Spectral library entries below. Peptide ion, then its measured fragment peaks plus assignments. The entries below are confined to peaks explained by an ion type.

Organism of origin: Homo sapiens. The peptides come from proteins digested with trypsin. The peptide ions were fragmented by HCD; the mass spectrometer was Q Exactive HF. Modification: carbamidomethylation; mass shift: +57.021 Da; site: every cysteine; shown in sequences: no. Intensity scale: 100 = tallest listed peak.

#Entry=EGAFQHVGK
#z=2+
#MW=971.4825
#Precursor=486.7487
Peak	ProductMz	norm. int.	label
1	120.081	100	imm(F)
2	129.102	52	y1-18
3	130.086	21	y1-17
4	147.113	33	y1
5	187.071	12	b2
6	204.134	37	y2
7	303.202	21	y3
8	440.264	24	y4
9	477.742	30	p-18^2
10	551.296	16	y5-17
11	568.327	21	y5
12	715.385	18	y6
Confidence in the match: 99%